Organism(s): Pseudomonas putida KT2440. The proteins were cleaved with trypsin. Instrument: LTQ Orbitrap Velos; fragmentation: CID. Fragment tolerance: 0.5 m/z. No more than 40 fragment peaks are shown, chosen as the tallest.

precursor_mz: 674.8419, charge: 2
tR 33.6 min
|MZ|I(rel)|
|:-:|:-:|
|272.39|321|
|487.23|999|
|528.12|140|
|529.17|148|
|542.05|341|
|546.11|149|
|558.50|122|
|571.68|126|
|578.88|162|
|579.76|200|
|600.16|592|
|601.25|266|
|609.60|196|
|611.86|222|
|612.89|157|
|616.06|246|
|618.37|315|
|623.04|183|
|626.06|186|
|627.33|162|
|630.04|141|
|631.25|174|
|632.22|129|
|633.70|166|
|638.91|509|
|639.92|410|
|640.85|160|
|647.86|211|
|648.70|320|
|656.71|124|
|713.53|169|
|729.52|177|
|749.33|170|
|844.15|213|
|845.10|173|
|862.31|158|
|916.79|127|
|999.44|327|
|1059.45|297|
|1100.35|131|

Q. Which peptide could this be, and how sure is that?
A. M(ox)TTGTQIISQPR
Confidence: 0.99

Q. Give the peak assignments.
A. 272.39 = y2 +PR | 487.23 = y4 +SQ | 600.16 = y5 +I | 713.53 = y6 +I | 999.44 = y9 +GTQ | 1100.35 = y10 +T | 749.33 = b7 | 862.31 = b8 +I | 618.37 = b6-H2O | 1059.45 = b10-H2O | 601.25 = y5+i

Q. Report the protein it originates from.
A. Protease HtpX (htpX, Q88LQ8), residues 68 to 79.

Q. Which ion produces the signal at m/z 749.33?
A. Peak m/z 749.33 -> b7: the first 7 residues (MTTGTQI), charge 1+.

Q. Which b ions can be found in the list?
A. b7 and b8.

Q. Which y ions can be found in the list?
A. y2, y4, y5, y6, y9 and y10.